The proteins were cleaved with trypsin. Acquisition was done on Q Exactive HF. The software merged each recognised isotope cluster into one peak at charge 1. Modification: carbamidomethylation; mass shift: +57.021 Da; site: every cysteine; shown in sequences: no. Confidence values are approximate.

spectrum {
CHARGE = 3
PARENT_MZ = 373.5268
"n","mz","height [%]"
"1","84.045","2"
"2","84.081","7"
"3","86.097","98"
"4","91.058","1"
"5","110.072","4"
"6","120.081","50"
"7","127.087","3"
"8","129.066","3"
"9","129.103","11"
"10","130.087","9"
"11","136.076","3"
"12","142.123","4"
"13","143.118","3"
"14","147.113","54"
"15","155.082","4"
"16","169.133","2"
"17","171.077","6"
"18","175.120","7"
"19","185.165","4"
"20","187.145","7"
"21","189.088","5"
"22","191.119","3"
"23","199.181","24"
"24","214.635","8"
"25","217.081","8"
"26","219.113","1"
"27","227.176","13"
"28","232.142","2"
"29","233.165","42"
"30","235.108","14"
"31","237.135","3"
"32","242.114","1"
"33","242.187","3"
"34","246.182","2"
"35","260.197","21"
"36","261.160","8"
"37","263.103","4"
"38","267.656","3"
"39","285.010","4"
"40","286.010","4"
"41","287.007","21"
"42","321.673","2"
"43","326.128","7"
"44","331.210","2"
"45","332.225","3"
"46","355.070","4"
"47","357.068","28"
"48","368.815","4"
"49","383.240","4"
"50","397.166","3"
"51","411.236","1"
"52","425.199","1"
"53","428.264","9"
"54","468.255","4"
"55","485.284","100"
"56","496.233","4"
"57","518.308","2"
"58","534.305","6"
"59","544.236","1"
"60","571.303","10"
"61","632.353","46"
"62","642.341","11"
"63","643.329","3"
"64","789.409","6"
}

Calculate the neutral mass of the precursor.
Take the m/z, subtract 1.00728, multiply what remains by 3, and you get 1117.559 Da.

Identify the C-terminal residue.
The residue is lysine (K).

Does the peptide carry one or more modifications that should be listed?
No modification to report.

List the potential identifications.
ITDFAGMHVK
How sure: 99%
Alternatives: none

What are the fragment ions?
| m/z | ion |
|---|---|
| 86.097 | imm(L/I) |
| 147.113 | y1 |
| 120.081 | imm(F) |
| 129.103 | y1-H2O |
| 642.341 | y6 |
| 571.303 | y5 |
| 130.087 | y1-NH3 |
| 187.145 | a2 |
| 326.128 | int GMH |
| 84.081 | imm(K-NH3) |
| 789.409 | y7 |
| 110.072 | imm(H) |
| 383.240 | y3 |
| 397.166 | int AGMH |
| 321.673 | y6²⁺ |
| 246.182 | y2 |
| 425.199 | int GMHV |

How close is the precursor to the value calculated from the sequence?
That is an error of -0.4 ppm, since the calculated m/z is 373.5269.